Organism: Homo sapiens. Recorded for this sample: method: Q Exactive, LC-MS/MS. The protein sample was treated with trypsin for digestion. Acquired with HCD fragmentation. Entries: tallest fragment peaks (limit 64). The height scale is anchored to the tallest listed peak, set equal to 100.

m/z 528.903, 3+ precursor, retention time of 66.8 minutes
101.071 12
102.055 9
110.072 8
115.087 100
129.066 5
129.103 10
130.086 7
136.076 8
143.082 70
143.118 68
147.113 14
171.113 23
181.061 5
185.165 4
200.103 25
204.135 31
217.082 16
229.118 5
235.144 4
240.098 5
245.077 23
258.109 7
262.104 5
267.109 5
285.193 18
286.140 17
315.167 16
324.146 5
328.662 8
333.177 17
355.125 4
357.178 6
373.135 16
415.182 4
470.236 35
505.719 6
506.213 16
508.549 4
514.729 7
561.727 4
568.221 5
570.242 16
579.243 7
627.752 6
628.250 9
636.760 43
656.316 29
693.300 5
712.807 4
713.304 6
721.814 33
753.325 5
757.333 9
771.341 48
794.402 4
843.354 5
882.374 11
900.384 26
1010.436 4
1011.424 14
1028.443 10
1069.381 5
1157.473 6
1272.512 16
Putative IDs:
1) AAGIDEQEN[Deamidated]WHEGK 99%
Molecular formula: C67H97N19O26; Matched intensity: 92%; Cleavages seen: 13 of 13; From protein: Cytosol aminopeptidase (LAP3, P28838); Taxon: Homo sapiens; Neutral mass: 1583.687 Da
Labelled peaks:
101.071 12 Q immonium
102.055 9 E immonium
110.072 8 H immonium
115.087 100 a2
129.066 5 int. AG
129.103 10 y1-H2O
130.086 7 y1-NH3
136.076 8 ?
143.082 70 b2
143.118 68 int. GI-CO
147.113 14 y1
171.113 23 int. GI
181.061 5 ?
185.165 4 ?
200.103 25 b3
204.135 31 y2
217.082 16 int. DE-CO
229.118 5 int. ID
235.144 4 ?
240.098 5 int. EQ-H2O
245.077 23 int. DE
258.109 7 int. EQ
262.104 5 ?
267.109 5 int. HE
285.193 18 ?
286.140 17 int. GID
315.167 16 y3-H2O
324.146 5 int. WH
328.662 8 y5^2
333.177 17 y3
355.125 4 int. DEQ-H2O
357.178 6 int. AGID
373.135 16 int. DEQ
415.182 4 int. GIDE
470.236 35 y4
505.719 6 y8-H2O^2
506.213 16 y8-NH3^2
508.549 4 ?
514.729 7 y8^2
561.727 4 ?
568.221 5 ?
570.242 16 y9-H2O^2
579.243 7 y9^2
627.752 6 y10-H2O^2
628.250 9 y10-NH3^2
636.760 43 y10^2
656.316 29 y5
693.300 5 y11^2
712.807 4 y12-H2O^2
713.304 6 y12-NH3^2
721.814 33 y12^2
753.325 5 y6-H2O
757.333 9 y13^2
771.341 48 y6
794.402 4 ?
843.354 5 ?
882.374 11 y7-H2O
900.384 26 y7
1010.436 4 y8-H2O
1011.424 14 y8-NH3
1028.443 10 y8
1069.381 5 ?
1157.473 6 ?
1272.512 16 y10